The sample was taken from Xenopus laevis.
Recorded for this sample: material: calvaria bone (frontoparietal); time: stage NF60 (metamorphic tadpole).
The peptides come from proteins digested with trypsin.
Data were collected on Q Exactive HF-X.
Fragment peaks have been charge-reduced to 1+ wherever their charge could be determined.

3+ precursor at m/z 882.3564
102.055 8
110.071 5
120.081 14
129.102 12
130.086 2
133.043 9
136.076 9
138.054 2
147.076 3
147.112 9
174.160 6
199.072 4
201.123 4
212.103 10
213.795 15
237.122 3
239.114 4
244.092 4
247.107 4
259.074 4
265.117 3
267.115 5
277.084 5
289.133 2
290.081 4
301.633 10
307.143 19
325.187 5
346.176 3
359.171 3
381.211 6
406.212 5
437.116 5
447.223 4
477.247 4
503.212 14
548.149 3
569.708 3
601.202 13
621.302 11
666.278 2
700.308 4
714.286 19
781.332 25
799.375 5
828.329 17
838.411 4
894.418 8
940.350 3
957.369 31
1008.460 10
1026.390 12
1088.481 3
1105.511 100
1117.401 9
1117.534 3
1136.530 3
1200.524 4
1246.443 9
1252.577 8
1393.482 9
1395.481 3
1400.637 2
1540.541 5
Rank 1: HTC[Carbamidomethyl]SDINEC[Carbamidomethyl]EM[Oxidation]FPNIC[Carbamidomethyl]GSAVC[Carbamidomethyl]K
Confidence in the match: 0.99
Lower-ranked matches: none
Mods: carbamidomethylation on C3, carbamidomethylation on C9, oxidation on M11, carbamidomethylation on C16 and carbamidomethylation on C21; Chemical formula: C105H165N31O39S5; Explained intensity: 75%; Cleavages seen: 17 of 21; Source protein: Vitamin K-dependent protein S (pros1.L, A0A8J0UCB6); Position in protein: 243-264; Organism: Xenopus laevis
Labelled peaks:
1105.511 → y10
957.369 → b8
781.332 → y7
714.286 → b6
307.143 → y2
828.329 → b7
120.081 → immonium F
601.202 → b5
129.102 → y1-H2O
621.302 → y6
212.103 → internal-PN
1008.460 → y9
133.043 → immonium C(cam)
1393.482 → b11
1246.443 → b10
1117.401 → b9
147.112 → y1
894.418 → y8
102.055 → immonium E
1252.577 → y11
437.116 → internal-C[Carbamidomethyl]EM[Oxidation]
1540.541 → b12
277.084 → internal-EM[Oxidation]
406.212 → y3
325.187 → internal-PNI
110.071 → immonium H
477.247 → y4
259.074 → internal-EM[Oxidation]-H2O
700.308 → y12²⁺
244.092 → internal-NE
239.114 → b2
290.081 → internal-EC[Carbamidomethyl]
1088.481 → y10-NH3
940.350 → b8-NH3
359.171 → internal-FPN
289.133 → y2-H2O
130.086 → y1-NH3